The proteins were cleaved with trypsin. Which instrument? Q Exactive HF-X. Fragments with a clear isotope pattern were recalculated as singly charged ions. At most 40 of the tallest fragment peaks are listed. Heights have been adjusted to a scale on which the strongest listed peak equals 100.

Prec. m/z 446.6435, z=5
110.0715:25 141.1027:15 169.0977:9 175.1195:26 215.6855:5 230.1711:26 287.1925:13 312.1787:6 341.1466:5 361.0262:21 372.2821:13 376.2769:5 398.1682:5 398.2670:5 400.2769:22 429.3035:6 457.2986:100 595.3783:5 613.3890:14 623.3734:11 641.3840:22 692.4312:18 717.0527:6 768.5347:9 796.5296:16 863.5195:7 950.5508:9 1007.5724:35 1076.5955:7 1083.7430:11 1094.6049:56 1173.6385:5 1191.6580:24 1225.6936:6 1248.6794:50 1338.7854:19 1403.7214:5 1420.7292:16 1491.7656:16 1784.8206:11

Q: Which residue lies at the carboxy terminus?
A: It is arginine (R).

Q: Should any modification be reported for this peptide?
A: Modified: yes (a TMT 6/10/11-plex tag on the N-terminus and a TMT 6/10/11-plex tag on K16).

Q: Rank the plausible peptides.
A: (+229.16)-GLGPSPAGDGPSGSGK(+229.16)HHR
How sure: high, 99%

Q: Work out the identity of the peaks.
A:
110.0715,imm H
141.1027,int(PA-CO)
169.0977,int(PA)
175.1195,y(1)
230.1711,tag ion
287.1925,b(1)
312.1787,y(2)
341.1466,int(PAGD)
372.2821,a(2)
398.1682,int(PAGDG)
400.2769,b(2)
429.3035,a(3)
457.2986,b(3)
613.3890,a(5)
623.3734,b(5)-H2O
641.3840,b(5)
863.5195,y(5)
950.5508,y(6)
1007.5724,y(7)
1076.5955,y(8)-H2O
1094.6049,y(8)
1173.6385,y(9)-H2O
1191.6580,y(9)
1248.6794,y(10)
1420.7292,y(12)
1491.7656,y(13)

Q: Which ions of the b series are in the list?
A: b1, b2, b3 and b5.

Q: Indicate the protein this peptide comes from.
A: Bcl2-associated agonist of cell death (BAD, Q92934), residues 21 to 39.

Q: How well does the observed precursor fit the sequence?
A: The deviation from the calculated m/z of 446.6436 is -0.2 ppm.